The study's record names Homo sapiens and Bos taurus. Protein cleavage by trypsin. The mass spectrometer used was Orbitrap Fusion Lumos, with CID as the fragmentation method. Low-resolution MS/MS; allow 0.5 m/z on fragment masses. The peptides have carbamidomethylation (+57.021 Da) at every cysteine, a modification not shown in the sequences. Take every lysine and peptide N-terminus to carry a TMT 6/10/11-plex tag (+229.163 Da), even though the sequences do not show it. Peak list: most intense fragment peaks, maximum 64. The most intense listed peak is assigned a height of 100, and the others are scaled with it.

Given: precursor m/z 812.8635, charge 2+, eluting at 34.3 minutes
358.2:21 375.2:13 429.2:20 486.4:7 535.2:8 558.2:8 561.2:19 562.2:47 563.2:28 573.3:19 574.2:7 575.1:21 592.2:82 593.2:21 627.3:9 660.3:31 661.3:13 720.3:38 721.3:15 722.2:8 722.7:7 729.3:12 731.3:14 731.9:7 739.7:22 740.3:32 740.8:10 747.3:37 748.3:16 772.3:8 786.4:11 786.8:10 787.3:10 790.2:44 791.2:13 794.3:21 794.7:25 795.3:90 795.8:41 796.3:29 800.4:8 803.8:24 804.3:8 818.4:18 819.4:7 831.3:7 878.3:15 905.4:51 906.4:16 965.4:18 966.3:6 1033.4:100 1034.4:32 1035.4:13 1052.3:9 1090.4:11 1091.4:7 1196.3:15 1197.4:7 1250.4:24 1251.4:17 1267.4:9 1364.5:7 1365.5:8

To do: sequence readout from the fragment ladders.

The 2+ precursor at m/z 812.8635 corresponds to a neutral mass of 1623.712 Da.

y ions, from the C-terminus, starting at water plus a proton (19.018):
y ion 375.2: +356.2 = residues not identified by this step
y ion 535.2: +160.0 = C(+57.02)
y ion 592.2: +57.0 = G
y ion 720.3: +128.1 = Q
y ion 878.3: +158.0 = maybe A + S, or G + T; order not shown
y ion 965.4: +87.1 = S
y ion 1052.3: +86.9 = S
y ion 1196.3: +144.0 = maybe G + S; order not shown
y ion 1267.4: +71.1 = A
End of the y ladder to MH+: 357.3 = Q with the terminal +229.16

b-ion ladder, read starting at the N-terminus, from a single proton (1.007):
b1 358.2: +357.2 = Q with the terminal +229.16
b2 429.2: +71.0 = A
b3 486.4: +57.2 = G
b4 573.3: +86.9 = S
b5 660.3: +87.0 = S
b6 747.3: +87.0 = S
b7 818.4: +71.1 = A
b8 905.4: +87.0 = S
b9 1033.4: +128.0 = Q
b10 1090.4: +57.0 = G
b12 1364.5: +274.1 = maybe C(+57.02) + N, or H + H; order not shown
From the last b ion up to MH+ less water: 242.2 = maybe E + L/I, or N + Q; order not shown

Given the precursor mass, the b ion at 1364.5 and the y ion at 375.2 break bonds that are 114.0 apart: N

That gives QAGSSSASQGCN(242.2 Da); these steps do not settle the rest.

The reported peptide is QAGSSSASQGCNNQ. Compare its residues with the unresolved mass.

242.2 Da is NQ, whose residues add up to 242.102.
The whole peptide comes to 1623.711 Da, against 1623.712 measured.

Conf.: 99%
Peak identities: b9 1033.4; y5 592.2; b8 905.4; y7-NH3 790.2; y6 720.3; b6 747.3; b9 M+1 1034.4; b5 660.3; y13-NH3 or b11 1250.4; prec-H2O++ 803.8; b1 358.2; y5-NH3 575.1; y5 M+1 593.2; b2 429.2; b4 573.3; b7 818.4; y9 965.4; b8 M+1 906.4; b6 M+1 748.3; y8 878.3; y12 1196.3; y6 M+1 721.3; y7-NH3 M+1 791.2; b5 M+1 661.3; y3 375.2; b6-H2O 729.3; b10 1090.4; y13 1267.4; y10 1052.3; y4 535.2; b12 M+1 1365.5; b7-H2O 800.4; b3 486.4; b12 1364.5; y12 M+1 1197.4; b7 M+1 819.4; b10 M+1 1091.4; y9 M+1 966.3